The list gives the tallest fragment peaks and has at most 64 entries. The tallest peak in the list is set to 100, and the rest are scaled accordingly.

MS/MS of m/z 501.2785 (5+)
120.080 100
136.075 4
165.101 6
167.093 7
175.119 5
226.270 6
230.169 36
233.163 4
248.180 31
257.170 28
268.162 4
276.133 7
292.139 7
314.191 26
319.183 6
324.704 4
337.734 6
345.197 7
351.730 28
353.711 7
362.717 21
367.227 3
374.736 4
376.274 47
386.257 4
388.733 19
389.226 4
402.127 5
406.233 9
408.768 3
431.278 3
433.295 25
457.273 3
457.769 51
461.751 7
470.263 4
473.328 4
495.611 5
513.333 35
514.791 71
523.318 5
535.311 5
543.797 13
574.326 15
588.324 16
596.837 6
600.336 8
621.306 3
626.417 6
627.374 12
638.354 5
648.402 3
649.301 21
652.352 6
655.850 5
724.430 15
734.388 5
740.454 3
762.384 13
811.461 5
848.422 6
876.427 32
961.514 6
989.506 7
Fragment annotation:
* 376.274 = y1 +K(tmt)
* 433.295 = y2 +G
* 627.374 = y3 +H(cam)
* 314.191 = y3 2+
* 724.430 = y4 +P
* 362.717 = y4 2+
* 811.461 = y5 +S
* 406.233 = y5 2+
* 470.263 = y6 2+ +Q
* 543.797 = y7 2+ +F
* 600.336 = y8 2+ +L
* 345.197 = b1 +(tmt)-D
* 351.730 = b2 2+ +K(tmt)
* 457.769 = b4 2+ +PD
* 514.791 = b5 2+ +N
* 588.324 = b6 2+ +F
* 652.352 = b7 2+ +Q
* 461.751 = y6-NH3 2+
* 655.850 = y9-NH3 2+
* 276.133 = internal FQ
* 292.139 = internal PH(cam)
* 120.080 = imm F
* 230.169 = whole tag
Peptide: (tmt)-DK(tmt)PDNFQLFQSPH(cam)GK(tmt) (prob. 90%)
Elemental formula: C105[13C]12H179N26[15N]3O31
Calculated mass: 2501.3635 Da
Precursor error: -3.0 ppm
Intensity explained: 60%
Bond coverage: 13 of 14
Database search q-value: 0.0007
Protein: Serotransferrin (TF, Q29443)
Location: 300-314
Measured neutral mass: 2501.356 Da
Residues the ladder does not order: P3-D4

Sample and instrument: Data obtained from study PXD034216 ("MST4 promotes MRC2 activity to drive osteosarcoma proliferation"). Organism: Homo sapiens. Recorded for this sample: strain: SaOS-2; material: osteosarcoma cells; tmt mix: MST4 overexpression and empty vector control, three replicates each. The protease used was trypsin. Instrument: Orbitrap Fusion, HCD.